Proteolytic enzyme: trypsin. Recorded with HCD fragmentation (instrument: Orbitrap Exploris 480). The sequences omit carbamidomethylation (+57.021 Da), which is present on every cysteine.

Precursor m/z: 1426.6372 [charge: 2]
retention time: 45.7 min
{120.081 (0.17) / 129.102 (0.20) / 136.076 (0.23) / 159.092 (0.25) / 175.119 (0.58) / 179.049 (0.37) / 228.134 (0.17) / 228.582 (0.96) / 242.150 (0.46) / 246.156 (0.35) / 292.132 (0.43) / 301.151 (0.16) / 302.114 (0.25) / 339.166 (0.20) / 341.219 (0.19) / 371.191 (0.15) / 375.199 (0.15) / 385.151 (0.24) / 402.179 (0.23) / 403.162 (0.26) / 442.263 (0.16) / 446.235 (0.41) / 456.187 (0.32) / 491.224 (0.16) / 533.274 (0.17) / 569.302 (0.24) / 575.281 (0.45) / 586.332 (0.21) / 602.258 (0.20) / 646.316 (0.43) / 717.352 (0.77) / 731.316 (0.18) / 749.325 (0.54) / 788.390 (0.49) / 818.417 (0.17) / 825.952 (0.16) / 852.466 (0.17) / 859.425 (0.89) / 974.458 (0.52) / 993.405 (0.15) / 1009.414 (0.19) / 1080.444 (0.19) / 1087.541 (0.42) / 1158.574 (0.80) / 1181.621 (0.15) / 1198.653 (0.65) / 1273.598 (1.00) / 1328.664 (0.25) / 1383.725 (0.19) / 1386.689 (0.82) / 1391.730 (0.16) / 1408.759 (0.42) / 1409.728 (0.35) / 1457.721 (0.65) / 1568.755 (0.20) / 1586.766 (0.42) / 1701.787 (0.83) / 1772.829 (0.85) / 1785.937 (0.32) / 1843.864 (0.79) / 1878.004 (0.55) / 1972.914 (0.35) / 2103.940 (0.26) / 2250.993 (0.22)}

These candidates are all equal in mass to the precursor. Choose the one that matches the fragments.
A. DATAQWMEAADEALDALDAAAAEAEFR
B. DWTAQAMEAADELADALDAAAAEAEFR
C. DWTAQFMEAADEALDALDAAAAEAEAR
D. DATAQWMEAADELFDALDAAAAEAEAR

Answer: C

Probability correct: 0.99
Annotation: immonium F = 120.081; immonium W = 159.092; y(1) = 175.119; y(2) = 246.156; int TAQ = 301.151; b(2) = 302.114; int ALDA = 371.191; y(3) = 375.199; b(3)-H2O = 385.151; b(3) = 403.162; y(4) = 446.235; b(4)-H2O = 456.187; y(5) = 575.281; b(5) = 602.258; y(6) = 646.316; y(7) = 717.352; b(6)-H2O = 731.316; b(6) = 749.325; y(8) = 788.390; y(9) = 859.425; y(10) = 974.458; b(8) = 1009.414; b(9) = 1080.444; y(11) = 1087.541; y(12) = 1158.574; y(13) = 1273.598; y(14) = 1386.689; y(15) = 1457.721; y(16)-H2O = 1568.755; y(16) = 1586.766; y(17) = 1701.787; y(18) = 1772.829; y(19) = 1843.864; y(20) = 1972.914; y(21) = 2103.940